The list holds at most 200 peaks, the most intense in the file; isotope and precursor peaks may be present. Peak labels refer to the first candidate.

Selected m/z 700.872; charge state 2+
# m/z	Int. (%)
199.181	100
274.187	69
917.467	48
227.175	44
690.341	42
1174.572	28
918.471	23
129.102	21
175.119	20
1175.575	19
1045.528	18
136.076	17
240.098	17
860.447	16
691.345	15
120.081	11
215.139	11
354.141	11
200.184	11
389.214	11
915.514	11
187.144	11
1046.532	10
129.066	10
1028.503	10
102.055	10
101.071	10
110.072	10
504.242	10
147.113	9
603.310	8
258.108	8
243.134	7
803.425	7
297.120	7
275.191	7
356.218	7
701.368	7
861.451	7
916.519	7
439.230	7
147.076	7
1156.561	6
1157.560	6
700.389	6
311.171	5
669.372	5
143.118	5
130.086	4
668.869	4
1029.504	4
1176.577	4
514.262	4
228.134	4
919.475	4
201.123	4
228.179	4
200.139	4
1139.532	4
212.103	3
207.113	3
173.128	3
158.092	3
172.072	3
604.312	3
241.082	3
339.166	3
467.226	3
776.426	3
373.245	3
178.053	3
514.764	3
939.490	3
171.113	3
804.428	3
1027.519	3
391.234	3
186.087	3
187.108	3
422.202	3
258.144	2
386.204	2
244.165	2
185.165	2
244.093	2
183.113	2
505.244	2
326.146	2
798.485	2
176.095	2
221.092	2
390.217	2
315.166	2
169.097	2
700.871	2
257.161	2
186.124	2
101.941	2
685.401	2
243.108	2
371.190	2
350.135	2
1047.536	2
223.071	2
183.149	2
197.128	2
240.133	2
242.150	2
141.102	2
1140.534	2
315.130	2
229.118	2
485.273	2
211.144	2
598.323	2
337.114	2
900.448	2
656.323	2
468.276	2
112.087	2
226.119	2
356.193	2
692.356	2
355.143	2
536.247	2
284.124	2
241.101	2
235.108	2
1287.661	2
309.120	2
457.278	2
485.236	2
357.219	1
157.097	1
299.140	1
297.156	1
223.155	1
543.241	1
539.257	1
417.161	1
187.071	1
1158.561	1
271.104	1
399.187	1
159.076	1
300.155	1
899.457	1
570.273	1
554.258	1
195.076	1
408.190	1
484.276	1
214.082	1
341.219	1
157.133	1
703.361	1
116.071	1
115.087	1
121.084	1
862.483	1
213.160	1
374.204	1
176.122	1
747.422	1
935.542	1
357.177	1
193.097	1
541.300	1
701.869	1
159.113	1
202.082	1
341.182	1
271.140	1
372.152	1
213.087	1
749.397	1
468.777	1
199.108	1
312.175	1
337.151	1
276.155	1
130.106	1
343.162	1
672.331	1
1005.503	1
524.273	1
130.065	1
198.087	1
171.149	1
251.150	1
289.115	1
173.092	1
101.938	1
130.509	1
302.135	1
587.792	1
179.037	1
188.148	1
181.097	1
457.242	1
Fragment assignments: {"101.071": "immonium Q", "102.055": "immonium E", "112.087": "immonium R-NH3", "143.118": "int GI-CO", "158.092": "y1-NH3", "159.113": "int SV-CO", "169.097": "int SV-H2O", "171.113": "int GI", "173.128": "int IS-CO", "175.119": "y1", "176.122": "y1 iso1", "183.113": "int IS-H2O", "186.087": "int QG", "187.108": "int SV", "199.181": "a2", "200.184": "a2 iso1", "201.123": "int IS", "215.139": "int IE-CO", "227.175": "b2", "228.134": "int GGI", "228.179": "b2 iso1", "240.098": "int EQ-H2O", "240.133": "int GIS-H2O", "241.101": "int EQ-H2O iso1", "243.108": "int QGG", "243.134": "int IE", "257.161": "y2-NH3", "258.108": "int EQ", "258.144": "int GIS", "274.187": "y2", "275.191": "y2 iso1", "284.124": "int SVN(+0.98)-H2O", "297.120": "int EQG-H2O", "302.135": "int SVN(+0.98)", "315.130": "int EQG", "315.166": "int GGIS", "356.193": "int QGGI", "356.218": "b3", "357.219": "b3 iso1", "371.190": "int IEQ", "372.152": "int EQGG", "389.214": "y3", "390.217": "y3 iso1", "417.161": "int SVN(+0.98)D", "484.276": "b4", "504.242": "y4", "505.244": "y4 iso1", "514.262": "y10-H2O++", "514.764": "y10-H2O++ iso1", "524.273": "b5-NH3", "541.300": "b5", "587.792": "y11++", "598.323": "b6", "603.310": "y5", "604.312": "y5 iso1", "672.331": "y6-H2O", "690.341": "y6", "691.345": "y6 iso1", "700.871": "parent++", "803.425": "y7", "804.428": "y7 iso1", "860.447": "y8", "861.451": "y8 iso1", "899.457": "y9-H2O", "900.448": "y9-NH3", "917.467": "y9", "918.471": "y9 iso1", "919.475": "y9 iso2", "1027.519": "y10-H2O", "1028.503": "y10-NH3", "1029.504": "y10-NH3 iso1", "1045.528": "y10", "1046.532": "y10 iso1", "1047.536": "y10 iso2", "1156.561": "y11-H2O", "1157.560": "y11-H2O iso1", "1158.561": "y11-H2O iso2", "1174.572": "y11", "1175.575": "y11 iso1", "1176.577": "y11 iso2", "1287.661": "y12"}
Ranked matches:
- LIEQGGISVN(+0.98)DVR, probability 99%
PTMs: deamidation on N10
Matched intensity: 68%
Bond coverage: 12 of 12
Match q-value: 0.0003
Protein match: Tyrosine--tRNA ligase (tyrS, A3DDC9)
Precursor neutral mass: 1399.729 Da

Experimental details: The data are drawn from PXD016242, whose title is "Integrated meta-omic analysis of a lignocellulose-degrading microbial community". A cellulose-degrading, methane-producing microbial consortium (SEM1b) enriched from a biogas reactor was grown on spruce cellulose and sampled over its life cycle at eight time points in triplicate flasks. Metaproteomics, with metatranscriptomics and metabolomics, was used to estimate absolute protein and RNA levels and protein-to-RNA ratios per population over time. Enzymatic digestion was performed using trypsin. Acquisition details: instrument Q Exactive, fragmentation HCD.